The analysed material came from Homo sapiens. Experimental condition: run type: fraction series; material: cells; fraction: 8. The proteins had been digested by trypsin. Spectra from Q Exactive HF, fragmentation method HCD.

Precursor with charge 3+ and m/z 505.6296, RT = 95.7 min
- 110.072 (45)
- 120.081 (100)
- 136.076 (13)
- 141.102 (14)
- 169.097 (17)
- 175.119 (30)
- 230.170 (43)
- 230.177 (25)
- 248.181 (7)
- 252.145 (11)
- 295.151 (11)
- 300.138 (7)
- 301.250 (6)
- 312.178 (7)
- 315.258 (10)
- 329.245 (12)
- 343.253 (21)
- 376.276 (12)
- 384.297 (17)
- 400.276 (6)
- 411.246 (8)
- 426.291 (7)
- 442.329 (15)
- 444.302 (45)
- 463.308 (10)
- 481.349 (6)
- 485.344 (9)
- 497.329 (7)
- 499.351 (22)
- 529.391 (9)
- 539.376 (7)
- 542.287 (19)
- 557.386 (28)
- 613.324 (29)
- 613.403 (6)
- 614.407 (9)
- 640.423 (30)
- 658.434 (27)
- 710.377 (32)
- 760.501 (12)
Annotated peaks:
m/z 110.07: imm(H)
m/z 120.08: imm(F)
m/z 141.10: int PA-CO
m/z 169.10: int PA
m/z 175.12: y1
m/z 230.17: cleaved tag
m/z 295.15: y2-NH3
m/z 300.14: int PAM
m/z 312.18: y2
m/z 315.26: a1
m/z 343.25: b1
m/z 411.25: y3
m/z 426.29: b2-H2O
m/z 444.30: b2
m/z 529.39: a3
m/z 539.38: b3-H2O
m/z 542.29: y4
m/z 557.39: b3
m/z 613.32: y5
m/z 640.42: b4-H2O
m/z 658.43: b4
m/z 710.38: y6
Peptide call: [TMT6plex]-LTITFPAMVHR (near certain, 99%)
Elemental formula: C67[13C]4H116N17[15N]O16S
Calculated mass: 1513.8642 Da
Precursor error: +1.8 ppm
Share of listed intensity explained: 73%
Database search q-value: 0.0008
Source protein: DNA-directed RNA polymerase I subunit RPA1 (POLR1A, O95602)
Protein's organism: Homo sapiens